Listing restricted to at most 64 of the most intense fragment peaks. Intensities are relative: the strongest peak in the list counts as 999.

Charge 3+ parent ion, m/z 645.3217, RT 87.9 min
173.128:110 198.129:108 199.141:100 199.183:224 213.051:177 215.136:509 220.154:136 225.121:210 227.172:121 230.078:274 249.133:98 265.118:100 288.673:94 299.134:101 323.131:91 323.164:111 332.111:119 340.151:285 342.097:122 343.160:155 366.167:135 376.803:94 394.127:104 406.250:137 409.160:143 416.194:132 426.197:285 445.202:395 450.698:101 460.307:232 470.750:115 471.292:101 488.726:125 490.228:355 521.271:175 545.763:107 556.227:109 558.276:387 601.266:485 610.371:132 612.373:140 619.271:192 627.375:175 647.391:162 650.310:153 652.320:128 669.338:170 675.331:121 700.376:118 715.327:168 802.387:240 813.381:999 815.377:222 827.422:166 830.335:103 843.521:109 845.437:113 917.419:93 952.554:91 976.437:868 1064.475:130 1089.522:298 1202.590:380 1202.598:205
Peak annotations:
y3 +MKK: 406.250
y4 +D: 521.271
y5 +E: 650.310
y6 +Y: 813.381
y7 +Y: 976.437
y7 2+: 488.726
y8 +L: 1089.522
y9 +L: 1202.598
b5: 619.271
b7 +LL: 845.437
b2-H2O: 225.121
b3-H2O: 340.151
b5-H2O: 601.266
b6-NH3: 715.327
b7-H2O: 827.422
a2: 215.136
internal LL: 227.172
internal DN: 230.078
internal LDN: 343.160
internal LDNF: 490.228
Proposed peptide: ELDNFLLLYYEDMKK (99%)
Calculated mass: 1932.9543 Da
Mass error: -5.7 ppm
Share of listed intensity explained: 47%
Organism: Rattus norvegicus
Neutral mass: 1932.943 Da
Order taken from the database: E1-F5, M13-K15

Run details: The sample was sourced from Rattus norvegicus. Experimental condition: strain: Sprague-Dawley; material: liver tissue. Enzyme used for proteolysis: trypsin. Data were collected on impact II.